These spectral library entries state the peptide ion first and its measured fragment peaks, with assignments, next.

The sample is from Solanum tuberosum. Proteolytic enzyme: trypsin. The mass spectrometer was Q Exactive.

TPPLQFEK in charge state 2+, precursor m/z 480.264
101.0755 16
102.0551 12 immonium E
104.0542 5
110.0725 13
115.0718 6
120.0819 20 immonium F
127.0877 9
129.1011 51 y(1)-H2O
130.0829 19
136.0770 11
147.1132 27 y(1)
153.1001 12
155.0866 11
157.0912 9
159.0871 9
171.1137 100 a(2)
173.1270 26
175.1160 34
181.0976 6 b(2)-H2O
183.1474 24
185.1151 7
195.0813 16
199.1096 37 b(2)
201.1196 11
211.1413 14
212.1022 9
215.1392 9
226.1435 9
227.1036 14
233.1577 5
242.1485 6
244.1532 11
258.1416 8 y(2)-H2O
261.1629 6
276.1468 8 y(4)++
278.1392 5
307.0939 10
324.1198 7
339.2034 35 PLQ internal
350.1719 15
361.1837 24
381.2145 8 y(6)++
405.1746 6 QFE internal
423.2246 20 y(3)
429.7406 23 y(7)++
436.2508 6
458.2783 5
464.2159 5
486.2739 9 PLQF internal
508.2519 31
533.2715 7 y(4)-H2O
534.2568 14 y(4)-NH3
551.2843 14 y(4)
581.2884 6
583.3299 5
615.3124 9 PLQFE internal
621.3351 29
664.3663 15 y(5)
712.3679 5 PPLQFE internal
732.3673 11
750.3779 15
761.4188 92 y(6)
843.4565 6
858.4700 7 y(7)
Reliability: 99%

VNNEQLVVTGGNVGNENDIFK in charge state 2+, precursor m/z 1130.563
129.0968 23
136.0757 15
147.1100 21 y(1)
214.1232 40
226.0922 14
229.0994 38
242.1381 18
244.1020 34
258.1109 13
283.1160 23
294.1799 37 y(2)
311.1101 72
312.1229 11
313.1152 23
328.1620 26 b(3)
341.1677 35
353.1758 16
358.1357 29 NNE internal
362.1353 14
372.1536 40 NEQ internal
395.1923 11
408.1497 15
412.1839 14
426.1358 100
428.1328 16
429.2006 21
440.1922 22
452.1953 16
457.2031 35 b(4)
469.1701 19
474.2227 12
485.2340 17 NEQL internal
486.1907 28 NNEQ internal
497.1635 11
511.2194 23
513.2031 12
522.2781 14
539.2167 24
540.2267 13
551.2203 14
565.2298 14
568.2364 23 b(5)-NH3
582.2531 22
585.2597 23 b(5)
599.2776 28
636.3340 24 y(5)
647.2678 12
653.3259 16
664.2938 26
681.3203 50 b(6)-NH3
698.3464 38 b(6)
752.3922 11
763.3599 16
765.3790 13 y(6)
780.3896 33 b(7)-NH3
797.4154 19 b(7)
879.4391 14
936.4431 43 y(8)
1035.5138 13 y(9)
1206.5729 13 y(11)
1263.5961 36 y(12)
1364.6442 48 y(13)
1463.7113 38 y(14)
1562.7806 16 y(15)
Reliability: 99%

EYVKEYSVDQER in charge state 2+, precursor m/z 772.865
101.0836 5
110.0726 6
120.0819 7
129.1032 100
136.0757 49 immonium Y
147.1041 11
152.0575 5
173.1213 15
175.1192 26 y(1)
200.1384 7
201.1118 10
202.0826 6
213.1258 5
228.1635 19
233.0935 9
240.1292 10
244.1485 9
247.1116 11
249.0599 7
258.1346 12
261.0905 8
265.1189 46 a(2)
275.1087 13
276.1605 5
278.1143 21
288.1384 15
293.1137 46 b(2)
301.1847 7
313.1750 6
317.1261 6
354.1833 9
359.1752 7
371.2345 9
374.1906 6
401.2171 7
425.2037 9
432.2196 29 y(3)
440.2748 6
463.1471 7
472.2574 6
480.1726 9
543.3853 9
547.2497 10 y(4)
572.3380 14
577.2780 14 y(9)++
579.3014 6
595.3248 14
631.3071 11 b(5)-H2O
646.3151 8 y(5)
649.3197 7 b(5)
713.3932 25
733.3473 29 y(6)
755.4072 10
763.8592 9 precursor-H2O++
770.4143 34
869.4857 15
896.4108 59 y(7)
985.5140 7
1007.4417 10 y(8)-H2O
1025.4541 62 y(8)
1071.5509 7
1072.5477 18
1153.5492 36 y(9)
1252.6149 9 y(10)
Reliability: 99%